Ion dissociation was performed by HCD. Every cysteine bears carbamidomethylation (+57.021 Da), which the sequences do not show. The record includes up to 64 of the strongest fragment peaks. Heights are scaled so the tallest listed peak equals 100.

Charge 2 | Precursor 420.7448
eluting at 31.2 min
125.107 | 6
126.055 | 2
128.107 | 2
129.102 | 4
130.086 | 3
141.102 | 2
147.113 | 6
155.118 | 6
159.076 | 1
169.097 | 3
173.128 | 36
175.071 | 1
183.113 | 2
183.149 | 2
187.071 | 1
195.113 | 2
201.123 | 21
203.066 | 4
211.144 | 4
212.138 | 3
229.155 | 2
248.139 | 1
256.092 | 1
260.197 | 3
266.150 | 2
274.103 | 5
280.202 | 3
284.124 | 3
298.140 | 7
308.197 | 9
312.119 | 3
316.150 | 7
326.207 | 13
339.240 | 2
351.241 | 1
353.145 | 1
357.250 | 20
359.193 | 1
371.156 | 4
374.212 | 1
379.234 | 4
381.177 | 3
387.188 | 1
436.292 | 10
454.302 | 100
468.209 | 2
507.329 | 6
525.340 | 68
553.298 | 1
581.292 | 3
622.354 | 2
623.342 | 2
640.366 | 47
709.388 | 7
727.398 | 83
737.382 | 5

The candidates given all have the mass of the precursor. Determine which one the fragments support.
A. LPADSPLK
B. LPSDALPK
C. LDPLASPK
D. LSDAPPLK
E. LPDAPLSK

(D)
The counts of b and y ions that match are 6 for A, 4 for B, 2 for C, 11 for D and 3 for E.

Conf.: 99%
Assigned peaks:
454.302 → y4+
727.398 → y7+
525.340 → y5+
640.366 → y6+
173.128 → a2+
201.123 → b2+
357.250 → y3+
436.292 → y4-H2O+
308.197 → internal PPL
316.150 → b3+
709.388 → y7-H2O+
298.140 → b3-H2O+
147.113 → y1+
274.103 → internal SDA
129.102 → y1-H2O+
211.144 → internal PL
371.156 → internal SDAP
203.066 → internal SD
379.234 → internal APPL
169.097 → internal AP
130.086 → y1-NH3+
284.124 → internal DAP
581.292 → b6+
260.197 → y2+
381.177 → internal DAPP
623.342 → y6-NH3+
183.113 → b2-H2O+
266.150 → internal APP
141.102 → internal AP-CO
183.149 → internal PL-CO
195.113 → internal PP
339.240 → y3-H2O+
622.354 → y6-H2O+
553.298 → a6+
387.188 → b4+
187.071 → internal DA
359.193 → a4+
159.076 → internal DA-CO
175.071 → internal SD-CO
256.092 → internal SDA-H2O